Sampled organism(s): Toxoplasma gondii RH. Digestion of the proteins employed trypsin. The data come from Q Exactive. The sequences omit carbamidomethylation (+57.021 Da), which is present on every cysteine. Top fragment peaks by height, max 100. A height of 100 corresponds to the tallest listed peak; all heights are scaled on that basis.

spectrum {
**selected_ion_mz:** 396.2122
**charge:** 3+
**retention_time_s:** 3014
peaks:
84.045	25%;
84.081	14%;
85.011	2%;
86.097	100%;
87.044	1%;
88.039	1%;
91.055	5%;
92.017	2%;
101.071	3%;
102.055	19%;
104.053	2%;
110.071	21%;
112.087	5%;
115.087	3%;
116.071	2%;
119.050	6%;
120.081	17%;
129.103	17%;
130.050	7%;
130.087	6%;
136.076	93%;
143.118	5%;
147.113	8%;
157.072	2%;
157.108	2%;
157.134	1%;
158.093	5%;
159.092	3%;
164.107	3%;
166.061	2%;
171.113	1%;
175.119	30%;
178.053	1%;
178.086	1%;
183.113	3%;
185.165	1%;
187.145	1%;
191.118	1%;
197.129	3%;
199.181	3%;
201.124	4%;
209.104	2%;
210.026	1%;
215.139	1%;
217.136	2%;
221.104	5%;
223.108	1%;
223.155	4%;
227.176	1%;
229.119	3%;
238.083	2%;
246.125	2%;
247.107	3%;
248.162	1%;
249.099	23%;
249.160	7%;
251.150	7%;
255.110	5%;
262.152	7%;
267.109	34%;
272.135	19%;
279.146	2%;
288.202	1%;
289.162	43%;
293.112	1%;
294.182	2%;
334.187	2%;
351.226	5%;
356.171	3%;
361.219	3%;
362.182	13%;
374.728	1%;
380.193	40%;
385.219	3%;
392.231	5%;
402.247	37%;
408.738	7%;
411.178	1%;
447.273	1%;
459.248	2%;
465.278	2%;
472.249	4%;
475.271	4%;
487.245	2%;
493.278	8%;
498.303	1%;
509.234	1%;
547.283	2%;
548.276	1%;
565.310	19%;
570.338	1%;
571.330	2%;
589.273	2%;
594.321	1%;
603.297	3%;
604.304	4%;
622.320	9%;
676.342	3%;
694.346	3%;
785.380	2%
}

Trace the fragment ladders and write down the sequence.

The precursor ion at m/z 396.2122 carries charge 3+, so its neutral mass is 1185.615 Da.

Starting from water plus a proton (19.018), the y series reads from the C-terminus:
y1 175.119: +156.101 = R
y2 289.162: +114.043 = N
y3 402.247: +113.085 = L/I
y4 565.310: +163.063 = Y
The whole peptide (MH+) lies 621.31 above the last y ion, matching a stretch of undetermined residues

We read the b series from the N-terminus, starting from a proton (1.007):
b2 267.109: +266.102 = tentatively E + H, order unknown
b3 380.193: +113.084 = L/I
b4 493.278: +113.085 = L/I
b5 622.320: +129.042 = E
b6 785.380: +163.060 = Y
Remaining mass between the last b ion and MH+ - H2O: 383.23 = a stretch of undetermined residues

Together the steps give [266.102]LLEYLNR, with each open stretch written as its mass. Mass does not tell L from I, so L stands for either.

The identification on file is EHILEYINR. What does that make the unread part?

Gap 266.102 -> EH (266.102)
Its calculated mass is 1185.614 Da, and the precursor gives 1185.615.

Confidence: 0.99
Ion assignments:
84.045: immonium E-H2O
86.097: immonium L/I
102.055: a1
110.071: immonium H
112.087: immonium R-NH3
136.076: immonium Y
157.108: y1-H2O
158.093: y1-NH3
175.119: y1
199.181: int(IL-CO)
223.155: int(HI-CO)
227.176: int(IL)
249.099: b2-H2O
251.150: int(HI)
267.109: b2
272.135: y2-NH3
289.162: y2
293.112: int(EY)
362.182: b3-H2O
380.193: b3
385.219: y3-NH3
402.247: y3
475.271: b4-H2O
493.278: b4
565.310: y4
594.321: a5
604.304: b5-H2O
622.320: b5
676.342: y5-H2O
785.380: b6